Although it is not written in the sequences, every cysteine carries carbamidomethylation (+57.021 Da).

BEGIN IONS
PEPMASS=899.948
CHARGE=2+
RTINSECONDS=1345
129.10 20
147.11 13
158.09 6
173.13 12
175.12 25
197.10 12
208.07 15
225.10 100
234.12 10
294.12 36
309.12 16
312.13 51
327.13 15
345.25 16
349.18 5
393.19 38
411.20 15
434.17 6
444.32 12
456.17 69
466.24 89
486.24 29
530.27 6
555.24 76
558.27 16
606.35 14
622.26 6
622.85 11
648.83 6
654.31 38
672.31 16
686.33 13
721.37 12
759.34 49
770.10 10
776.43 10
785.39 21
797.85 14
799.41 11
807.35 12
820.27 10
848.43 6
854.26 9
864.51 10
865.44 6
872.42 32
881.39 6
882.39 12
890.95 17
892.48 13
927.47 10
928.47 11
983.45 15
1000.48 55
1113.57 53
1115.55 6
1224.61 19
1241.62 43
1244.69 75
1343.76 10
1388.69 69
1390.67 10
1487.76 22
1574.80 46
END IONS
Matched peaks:
175.12,y1 +R
349.18,y3 +SS
486.24,y4 +H
672.31,y6 +GE
759.34,y7 +S
872.42,y8 +I
1000.48,y9 +Q
1113.57,y10 +L
1241.62,y11 +Q
1388.69,y12 +F
1487.76,y13 +V
1574.80,y14 +S
225.10,b2 +SH
312.13,b3 +S
411.20,b4 +V
558.27,b5 +F
686.33,b6 +Q
799.41,b7 +L
927.47,b8 +Q
158.09,y1-NH3
983.45,y9-NH3
1224.61,y11-NH3
294.12,b3-H2O
393.19,b4-H2O
197.10,a2
530.27,a5
890.95,precursor-H2O²⁺
928.47,b8 isotope
Putative peptide: SHSVFQLQISGEHSSR
Confidence: confident
Chemical formula: C76H119N25O26; Intensity explained: 54%; Bond coverage: 12 of 15; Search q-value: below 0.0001; Source protein: Kinesin-like protein KIFC1 (KIFC1, Q9BW19); Measured neutral mass: 1797.881 Da; Residues the ladder does not order: S1-H2, G11-E12

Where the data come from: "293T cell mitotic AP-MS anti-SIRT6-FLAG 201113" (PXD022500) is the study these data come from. Sample: Homo sapiens. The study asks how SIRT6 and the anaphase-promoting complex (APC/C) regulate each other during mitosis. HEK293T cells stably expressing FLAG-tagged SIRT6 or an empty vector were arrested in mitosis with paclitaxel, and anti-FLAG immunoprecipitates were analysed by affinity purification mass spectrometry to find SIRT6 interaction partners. Experimental condition: strain: HEK293T; material: cells; treatment: paclitaxel (mitotic arrest); time: mitosis; medium: DMEM with 10% fetal bovine serum; extract: anti-FLAG immunoprecipitation, in-gel digest. Protease used: trypsin. MS/MS on Q Exactive HF, fragmentation by HCD.